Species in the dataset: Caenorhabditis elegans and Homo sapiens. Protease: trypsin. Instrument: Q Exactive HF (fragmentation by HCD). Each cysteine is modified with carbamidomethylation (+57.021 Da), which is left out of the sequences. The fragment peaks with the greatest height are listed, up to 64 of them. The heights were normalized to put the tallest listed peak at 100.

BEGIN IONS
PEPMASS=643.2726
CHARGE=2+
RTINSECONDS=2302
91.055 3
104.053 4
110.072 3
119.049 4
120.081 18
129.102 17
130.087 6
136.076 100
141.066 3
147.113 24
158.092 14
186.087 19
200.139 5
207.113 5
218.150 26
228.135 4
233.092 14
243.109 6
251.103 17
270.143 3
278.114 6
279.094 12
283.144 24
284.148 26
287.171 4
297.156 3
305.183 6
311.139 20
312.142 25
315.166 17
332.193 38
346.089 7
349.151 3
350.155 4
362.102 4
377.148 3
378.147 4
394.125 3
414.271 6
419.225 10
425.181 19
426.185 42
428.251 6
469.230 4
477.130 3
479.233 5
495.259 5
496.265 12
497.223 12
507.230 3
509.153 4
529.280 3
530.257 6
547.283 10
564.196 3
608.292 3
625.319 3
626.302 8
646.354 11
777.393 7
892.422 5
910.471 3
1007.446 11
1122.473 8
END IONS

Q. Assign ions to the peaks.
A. 136.076 [Imm-Y] | 218.150 [y2+] | 147.113 [y1+] | 315.166 [y6-NH3++] | 129.102 [y1-H2O+] | 251.103 [a2+] | 279.094 [b2+] | 1007.446 [y9+] | 646.354 [y6+] | 419.225 [y4+] | 547.283 [y5+] | 1122.473 [y10+] | 346.089 [int DDD] | 777.393 [y7+] | 530.257 [y5-NH3+] | 130.087 [y1-NH3+] | 243.109 [int QN] | 305.183 [y3+] | 892.422 [y8+] | 200.139 [y2-H2O+] | 509.153 [b4+] | 228.135 [int VQ] | 362.102 [int DDM] | 287.171 [y3-H2O+] | 104.053 [Imm-M] | 394.125 [b3+] | 477.130 [int DDDM]

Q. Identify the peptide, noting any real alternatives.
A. YDDDMVQNSAK
Certainty: 99%

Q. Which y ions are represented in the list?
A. y1, y2, y3, y4, y5, y6, y7, y8, y9 and y10.

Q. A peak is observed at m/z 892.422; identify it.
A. Ion y8+ is the peak at m/z 892.422: the last 8 residues (DMVQNSAK), charge 1+.